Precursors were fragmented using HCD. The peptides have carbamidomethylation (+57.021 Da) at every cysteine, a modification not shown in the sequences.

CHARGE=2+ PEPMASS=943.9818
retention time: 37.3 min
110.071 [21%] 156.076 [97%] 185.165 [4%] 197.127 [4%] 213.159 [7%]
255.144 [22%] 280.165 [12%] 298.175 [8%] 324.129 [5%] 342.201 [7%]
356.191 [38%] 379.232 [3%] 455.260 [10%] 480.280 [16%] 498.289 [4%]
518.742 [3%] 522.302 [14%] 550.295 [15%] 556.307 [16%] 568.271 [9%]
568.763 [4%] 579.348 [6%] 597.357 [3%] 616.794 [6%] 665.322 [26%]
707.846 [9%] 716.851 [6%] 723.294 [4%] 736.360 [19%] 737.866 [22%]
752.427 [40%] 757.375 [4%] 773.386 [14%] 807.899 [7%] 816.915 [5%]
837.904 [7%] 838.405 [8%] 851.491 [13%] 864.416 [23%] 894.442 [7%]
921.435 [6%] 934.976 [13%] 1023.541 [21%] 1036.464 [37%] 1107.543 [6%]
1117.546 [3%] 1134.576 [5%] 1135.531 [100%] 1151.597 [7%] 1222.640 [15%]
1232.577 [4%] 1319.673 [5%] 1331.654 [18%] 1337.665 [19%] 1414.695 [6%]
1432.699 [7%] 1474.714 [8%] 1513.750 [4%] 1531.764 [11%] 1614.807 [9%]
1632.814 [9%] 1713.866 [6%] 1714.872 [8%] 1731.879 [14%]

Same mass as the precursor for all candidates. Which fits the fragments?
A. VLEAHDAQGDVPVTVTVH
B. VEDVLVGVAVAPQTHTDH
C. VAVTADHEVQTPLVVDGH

VLEAHDAQGDVPVTVTVH (A).

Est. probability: 99%
Annotated peaks: 110.071 -> imm H | 156.076 -> y1 | 185.165 -> a2 | 197.127 -> internal-VP | 213.159 -> b2 | 255.144 -> y2 | 280.165 -> internal-PVT-H2O | 298.175 -> internal-PVT | 324.129 -> internal-AHD | 342.201 -> b3 | 356.191 -> y3 | 455.260 -> y4 | 498.289 -> internal-PVTVT | 518.742 -> b10++ | 522.302 -> a5 | 550.295 -> b5 | 556.307 -> y5 | 568.271 -> b11++ | 597.357 -> internal-PVTVTV | 616.794 -> b12++ | 665.322 -> b6 | 707.846 -> b14-H2O++ | 716.851 -> b14++ | 736.360 -> b7 | 737.866 -> y14++ | 752.427 -> y7 | 757.375 -> b15-H2O++ | 773.386 -> y15++ | 807.899 -> b16-H2O++ | 816.915 -> b16++ | 837.904 -> y16++ | 838.405 -> y16++ iso1 | 851.491 -> y8 | 864.416 -> b8 | 894.442 -> y17++ | 921.435 -> b9 | 934.976 -> p-H2O++ | 1023.541 -> y10 | 1036.464 -> b10 | 1107.543 -> a11 | 1134.576 -> y11-NH3 | 1135.531 -> b11 | 1151.597 -> y11 | 1222.640 -> y12 | 1232.577 -> b12 | 1331.654 -> b13 | 1337.665 -> y13 | 1414.695 -> b14-H2O | 1432.699 -> b14 | 1474.714 -> y14 | 1513.750 -> b15-H2O | 1531.764 -> b15 | 1614.807 -> b16-H2O | 1632.814 -> b16 | 1713.866 -> b17-H2O | 1714.872 -> b17-NH3 | 1731.879 -> b17